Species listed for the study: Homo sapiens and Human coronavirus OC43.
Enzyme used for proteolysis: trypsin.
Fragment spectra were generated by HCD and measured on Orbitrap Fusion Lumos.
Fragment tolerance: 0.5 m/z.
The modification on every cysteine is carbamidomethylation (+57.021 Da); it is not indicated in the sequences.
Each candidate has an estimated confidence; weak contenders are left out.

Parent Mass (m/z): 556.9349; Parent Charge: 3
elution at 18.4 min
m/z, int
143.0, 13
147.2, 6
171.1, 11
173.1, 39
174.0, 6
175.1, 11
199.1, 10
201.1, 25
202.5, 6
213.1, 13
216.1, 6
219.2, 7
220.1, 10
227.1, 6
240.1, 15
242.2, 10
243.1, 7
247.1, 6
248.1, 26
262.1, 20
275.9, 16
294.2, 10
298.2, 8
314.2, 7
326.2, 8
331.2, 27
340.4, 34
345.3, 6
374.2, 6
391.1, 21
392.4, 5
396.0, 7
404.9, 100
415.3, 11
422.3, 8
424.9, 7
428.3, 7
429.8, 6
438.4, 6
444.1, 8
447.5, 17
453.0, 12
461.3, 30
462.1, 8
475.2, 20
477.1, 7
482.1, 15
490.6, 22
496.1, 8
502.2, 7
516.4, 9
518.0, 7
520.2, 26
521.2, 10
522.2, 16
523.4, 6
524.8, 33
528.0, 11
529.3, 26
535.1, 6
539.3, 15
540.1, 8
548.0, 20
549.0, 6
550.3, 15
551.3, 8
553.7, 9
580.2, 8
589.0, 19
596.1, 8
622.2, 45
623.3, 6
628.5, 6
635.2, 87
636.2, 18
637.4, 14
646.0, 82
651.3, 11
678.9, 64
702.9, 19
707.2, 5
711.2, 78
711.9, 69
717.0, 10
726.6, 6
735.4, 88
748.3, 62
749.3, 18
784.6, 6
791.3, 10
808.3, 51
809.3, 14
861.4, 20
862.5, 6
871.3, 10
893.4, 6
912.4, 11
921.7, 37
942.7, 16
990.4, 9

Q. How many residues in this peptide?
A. The peptide is 14 residues long.

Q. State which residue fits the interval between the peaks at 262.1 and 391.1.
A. For a gap of 129.0, the match is glutamate (E), with residue mass 129.0.

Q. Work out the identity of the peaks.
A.
y1 +R: 175.1
y2 +S: 262.1
y3 +E: 391.1
y4 +E: 520.2
y5 +D: 635.2
y6 +L: 748.3
y7 +L: 861.4
y8 +E: 990.4
y8^2: 496.1
b2 +RH: 294.2
b4^2 +QG: 240.1
b5 +A: 550.3
b6^2 +E: 340.4
b7 +E: 808.3
b7^2: 404.9
y4-18: 502.2
a5: 522.2
a6: 651.3
b3 or y7-18^2: 422.3
b8^2 or b4-18: 461.3
y4+i: 521.2
y5+i: 636.2
y6+i: 749.3
b7+i: 809.3
y7+i: 862.5

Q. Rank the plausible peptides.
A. RHQGAEELLDEESR
Est. probability: 0.99

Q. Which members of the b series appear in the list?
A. b2, b4, b5, b6 and b7.

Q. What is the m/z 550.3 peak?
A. m/z: 550.3 | Ion: b5 | Description: the first 5 residues (RHQGA), charge 1+

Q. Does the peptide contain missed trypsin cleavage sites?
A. The peptide has 1, after R1.

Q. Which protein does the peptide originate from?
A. Coiled-coil domain-containing protein 93 (CCDC93, Q567U6, Homo sapiens), residues 184 to 197.